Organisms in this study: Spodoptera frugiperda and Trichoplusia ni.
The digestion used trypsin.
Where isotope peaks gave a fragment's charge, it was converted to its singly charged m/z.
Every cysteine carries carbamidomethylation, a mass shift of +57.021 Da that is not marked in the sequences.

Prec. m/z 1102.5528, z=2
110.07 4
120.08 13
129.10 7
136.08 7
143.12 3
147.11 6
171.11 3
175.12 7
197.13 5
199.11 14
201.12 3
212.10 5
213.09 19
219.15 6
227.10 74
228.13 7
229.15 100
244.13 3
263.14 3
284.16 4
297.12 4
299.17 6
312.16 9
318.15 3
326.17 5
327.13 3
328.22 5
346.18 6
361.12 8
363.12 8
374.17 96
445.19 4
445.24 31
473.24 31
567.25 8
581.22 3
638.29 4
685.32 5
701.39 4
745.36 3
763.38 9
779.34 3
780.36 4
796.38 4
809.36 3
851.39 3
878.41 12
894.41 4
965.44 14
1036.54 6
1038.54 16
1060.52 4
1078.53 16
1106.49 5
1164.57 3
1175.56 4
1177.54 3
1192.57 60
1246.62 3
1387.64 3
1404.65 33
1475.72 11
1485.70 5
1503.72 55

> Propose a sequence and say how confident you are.
GGLAGGAAAHDSLNPDVPEFVPL
Chance of being right: 99%

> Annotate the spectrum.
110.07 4 imm. H
120.08 13 imm. F
129.10 7 none
136.08 7 none
143.12 3 GL-CO internal
147.11 6 none
171.11 3 GL internal
175.12 7 none
197.13 5 VP internal
199.11 14 PE-CO internal
201.12 3 SL internal
212.10 5 NP internal
213.09 19 PD internal
219.15 6 none
227.10 74 PE internal
228.13 7 b3
229.15 100 y2
244.13 3 none
263.14 3 none
284.16 4 none
297.12 4 none
299.17 6 b4
312.16 9 PDV internal
318.15 3 none
326.17 5 VPE internal
327.13 3 NPD internal
328.22 5 y3
346.18 6 none
361.12 8 none
363.12 8 none
374.17 96 PEF internal
445.19 4 none
445.24 31 none
473.24 31 VPEF internal
567.25 8 none
581.22 3 none
638.29 4 none
685.32 5 PDVPEF internal
701.39 4 y6
745.36 3 none
763.38 9 b10
779.34 3 none
780.36 4 none
796.38 4 none
809.36 3 none
851.39 3 none
878.41 12 b11
894.41 4 none
965.44 14 b12
1036.54 6 none
1038.54 16 none
1060.52 4 b13-H2O
1078.53 16 b13
1106.49 5 none
1164.57 3 a14
1175.56 4 none
1177.54 3 none
1192.57 60 b14
1246.62 3 none
1387.64 3 none
1404.65 33 b16
1475.72 11 a17
1485.70 5 b17-H2O
1503.72 55 b17

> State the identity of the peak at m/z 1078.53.
The peak at m/z 1078.53 comes from b13, that is, the first 13 residues (GGLAGGAAAHDSL), charge 1+.